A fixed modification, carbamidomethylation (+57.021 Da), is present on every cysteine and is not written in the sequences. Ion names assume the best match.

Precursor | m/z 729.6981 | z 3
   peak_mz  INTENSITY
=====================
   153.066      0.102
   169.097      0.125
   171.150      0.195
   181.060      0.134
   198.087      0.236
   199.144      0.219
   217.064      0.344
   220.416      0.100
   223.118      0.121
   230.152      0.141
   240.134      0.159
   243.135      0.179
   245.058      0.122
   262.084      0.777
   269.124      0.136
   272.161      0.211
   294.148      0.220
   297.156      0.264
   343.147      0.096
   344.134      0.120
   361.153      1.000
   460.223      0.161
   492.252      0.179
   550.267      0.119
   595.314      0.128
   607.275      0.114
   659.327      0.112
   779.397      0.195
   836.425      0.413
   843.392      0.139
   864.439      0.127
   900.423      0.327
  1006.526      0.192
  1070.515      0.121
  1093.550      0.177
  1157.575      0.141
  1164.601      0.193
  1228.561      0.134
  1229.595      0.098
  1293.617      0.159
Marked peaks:
mz,ion
171.150,VV-CO internal
198.087,b2-CH4SO
199.144,VV internal
230.152,y2-CH4SO
243.135,LE internal
245.058,b2-NH3
262.084,b2
272.161,SAL internal
294.148,y2
297.156,b3-CH4SO
343.147,b3-H2O
344.134,b3-NH3
361.153,b3
460.223,b4
659.327,y5
836.425,y8-CH4SO
843.392,y7
864.439,y17²⁺
900.423,y8
1006.526,y10-CH4SO
1070.515,y10
1157.575,y11
1164.601,y12-CH4SO
Candidate: M[Oxidation]NVVVSALEASGLGPSHLDM[Oxidation]K
Conf.: 0.90
Not ruled out: -
Elemental formula: C92H155N25O32S2
Matched intensity: 69%
Cleavages seen: 9 of 20
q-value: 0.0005
From protein: Huntingtin-associated protein 1 (Hap1, O35668)
Order taken from the database: M1-N2, V5-A10, G12-L13, P15-S16, H17-D19, M20-K21

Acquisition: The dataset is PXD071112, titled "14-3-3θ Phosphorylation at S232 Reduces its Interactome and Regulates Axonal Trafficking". Species of origin: Mus musculus. Sample conditions: material: cerebral cortex; genotype: 14-3-3θ S232A knock-in; sex: male; time: 3 months of age; extract: anti-14-3-3θ immunoprecipitation. Protease used: trypsin. The fragmentation method was HCD, and the measurements were made on LTQ Orbitrap Velos.